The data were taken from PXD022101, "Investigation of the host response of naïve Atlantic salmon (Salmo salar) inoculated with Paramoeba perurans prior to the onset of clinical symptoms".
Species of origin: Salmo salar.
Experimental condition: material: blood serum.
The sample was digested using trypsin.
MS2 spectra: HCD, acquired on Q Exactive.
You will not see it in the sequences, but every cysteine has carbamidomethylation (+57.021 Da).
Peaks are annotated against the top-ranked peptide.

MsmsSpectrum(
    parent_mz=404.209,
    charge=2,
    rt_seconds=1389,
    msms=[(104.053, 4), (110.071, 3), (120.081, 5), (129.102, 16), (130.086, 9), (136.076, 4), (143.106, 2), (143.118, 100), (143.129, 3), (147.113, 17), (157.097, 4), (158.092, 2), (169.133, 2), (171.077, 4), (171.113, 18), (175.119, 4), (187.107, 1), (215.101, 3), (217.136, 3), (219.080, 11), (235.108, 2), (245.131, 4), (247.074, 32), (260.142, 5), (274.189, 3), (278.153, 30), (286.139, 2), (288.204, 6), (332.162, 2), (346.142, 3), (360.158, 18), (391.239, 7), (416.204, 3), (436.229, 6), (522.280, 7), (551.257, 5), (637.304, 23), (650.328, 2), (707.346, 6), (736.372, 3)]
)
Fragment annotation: 143.12 a2; 247.07 int DM; 278.15 y2; 637.30 y5; 171.11 b2; 360.16 int DMI; 147.11 y1; 129.10 y1-H2O; 219.08 int DM-CO; 130.09 y1-NH3; 522.28 y4; 391.24 y3; 260.14 y2-H2O; 245.13 int MI; 104.05 M immonium; 217.14 int MI-CO; 346.14 int VDM; 736.37 y6; 215.10 int VD; 286.14 b3; 187.11 int VD-CO
Best candidate: AVDMIMK
Match probability: 95%
Modified residues: none
Explained intensity: 83%
Bond coverage: 6 of 6
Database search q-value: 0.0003
Taxon: Salmo salar
Residues the ladder does not order: none